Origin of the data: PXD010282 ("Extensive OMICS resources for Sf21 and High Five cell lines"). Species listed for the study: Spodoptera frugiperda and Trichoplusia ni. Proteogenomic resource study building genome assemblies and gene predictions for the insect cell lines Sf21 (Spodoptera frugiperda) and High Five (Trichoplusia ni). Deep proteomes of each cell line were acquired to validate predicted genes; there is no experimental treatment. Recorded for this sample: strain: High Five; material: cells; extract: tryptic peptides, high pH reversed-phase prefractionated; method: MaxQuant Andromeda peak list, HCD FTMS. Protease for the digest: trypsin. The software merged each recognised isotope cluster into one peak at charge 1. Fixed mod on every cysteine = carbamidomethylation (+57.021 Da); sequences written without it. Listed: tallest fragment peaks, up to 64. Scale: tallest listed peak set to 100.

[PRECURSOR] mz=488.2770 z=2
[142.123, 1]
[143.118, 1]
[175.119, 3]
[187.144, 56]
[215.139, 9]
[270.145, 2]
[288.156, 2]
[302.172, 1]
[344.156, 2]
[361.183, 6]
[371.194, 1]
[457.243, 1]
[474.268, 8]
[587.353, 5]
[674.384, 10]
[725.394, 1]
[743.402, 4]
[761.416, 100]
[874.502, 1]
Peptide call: TISSLIGER (confidence 99%)
Modifications: none | Theoretical neutral mass: 974.5397 Da | Intensity explained: 98% | Cleavages seen: 7 of 8 | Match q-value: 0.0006 | Measured neutral mass: 974.539 Da | Stretches of unproven order: G7-E8
Peak labels: 175.12 y1 | 187.14 a2 | 215.14 b2 | 270.15 ISS-H2O internal | 288.16 ISS internal | 302.17 b3 | 344.16 y3-NH3 | 361.18 y3 | 371.19 b4-H2O | 457.24 y4-NH3 | 474.27 y4 | 587.35 y5 | 674.38 y6 | 743.40 y7-H2O | 761.42 y7 | 874.50 y8